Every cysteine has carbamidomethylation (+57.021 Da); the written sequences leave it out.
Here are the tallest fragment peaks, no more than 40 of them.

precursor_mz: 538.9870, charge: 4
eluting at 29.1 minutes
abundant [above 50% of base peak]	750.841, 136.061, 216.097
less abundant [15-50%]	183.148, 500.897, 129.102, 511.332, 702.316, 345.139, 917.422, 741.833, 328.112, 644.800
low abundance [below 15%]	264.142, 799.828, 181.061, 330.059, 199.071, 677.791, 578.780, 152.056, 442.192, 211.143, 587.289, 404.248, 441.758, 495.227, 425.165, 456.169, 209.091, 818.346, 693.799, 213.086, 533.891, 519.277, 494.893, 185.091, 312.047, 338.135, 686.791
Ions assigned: 750.841 -> y13-H3PO4++, 216.097 -> b2, 183.148 -> PI-CO internal, 129.102 -> y1-H2O, 702.316 -> y12-H3PO4++, 345.139 -> b3, 917.422 -> y8-H3PO4, 328.112 -> b3-NH3, 644.800 -> y11-H3PO4++, 799.828 -> y13++, 199.071 -> b2-NH3, 442.192 -> b4, 211.143 -> PI internal, 587.289 -> y10-H3PO4++, 404.248 -> y3, 425.165 -> b4-NH3, 456.169 -> PDDQ internal, 818.346 -> y7-H3PO4, 693.799 -> y11++, 213.086 -> PD internal, 519.277 -> y4, 185.091 -> PD-CO internal
Proposed peptides:
1) SQEPIPDDQKVS(ph)DDDKEK | 0.99
Formula: C85H138N23O40P; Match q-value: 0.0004; Organism: Homo sapiens; Precursor neutral mass: 2151.919 Da

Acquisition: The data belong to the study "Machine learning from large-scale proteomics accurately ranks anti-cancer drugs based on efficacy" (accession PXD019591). Organism(s): Homo sapiens. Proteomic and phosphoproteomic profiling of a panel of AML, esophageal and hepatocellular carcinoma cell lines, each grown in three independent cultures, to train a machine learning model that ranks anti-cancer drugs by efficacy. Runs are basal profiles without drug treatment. The sample: material: cancer cell line. Cleavage enzyme: trypsin. Tandem mass spectra were obtained on Q Exactive Plus.